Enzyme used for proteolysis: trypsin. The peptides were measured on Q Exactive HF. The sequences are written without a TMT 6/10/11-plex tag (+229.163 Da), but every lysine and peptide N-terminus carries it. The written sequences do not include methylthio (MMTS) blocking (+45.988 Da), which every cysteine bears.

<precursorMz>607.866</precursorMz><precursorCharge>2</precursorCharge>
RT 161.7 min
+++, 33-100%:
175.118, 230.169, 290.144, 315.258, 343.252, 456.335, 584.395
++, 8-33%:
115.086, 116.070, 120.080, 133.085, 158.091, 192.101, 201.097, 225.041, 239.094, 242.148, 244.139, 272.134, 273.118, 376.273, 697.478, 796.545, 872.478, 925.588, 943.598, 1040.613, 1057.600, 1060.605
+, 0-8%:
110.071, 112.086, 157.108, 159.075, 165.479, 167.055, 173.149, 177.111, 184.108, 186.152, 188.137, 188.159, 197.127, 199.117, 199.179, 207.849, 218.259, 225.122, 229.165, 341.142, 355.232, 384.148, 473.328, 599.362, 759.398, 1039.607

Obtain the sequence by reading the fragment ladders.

The neutral mass is 1213.717 Da for the 2+ precursor at m/z 607.866.

y ladder, read from the C-terminal end, beginning with water plus a proton (19.018):
y1 175.118: +156.100 = R
y2 290.144: +115.026 = D
y? 759.398: +469.254 = an unread stretch
y? 872.478: +113.080 = L/I
Step from the last y ion to MH+: 342.25 = L/I with the terminal +229.16

b-ion series, N-terminus onward, starting at 1.007 (a proton):
b1 343.252: +342.245 = L/I with the terminal +229.16
b2 456.335: +113.083 = L/I
b3 584.395: +128.060 = Q
b4 697.478: +113.083 = L/I
b5 796.545: +99.067 = V
b6 925.588: +129.043 = E
b7 1040.613: +115.025 = D
From the last b ion up to MH+ less water: 156.10 = R

With a calculated mass of 1213.723 Da, LLQLVEDR is the matched peptide. Note that the steps do not separate L from I.

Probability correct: 99%
Fragment assignments:
m/z 112.086: imm(R-NH3)
m/z 157.108: y1-H2O
m/z 158.091: y1-NH3
m/z 175.118: y1
m/z 230.169: tag ion
m/z 242.148: internal-LQ
m/z 272.134: y2-H2O
m/z 273.118: y2-NH3
m/z 290.144: y2
m/z 315.258: a1
m/z 343.252: b1
m/z 355.232: internal-LQL
m/z 456.335: b2
m/z 584.395: b3
m/z 697.478: b4
m/z 759.398: y6
m/z 796.545: b5
m/z 872.478: y7
m/z 925.588: b6
m/z 1040.613: b7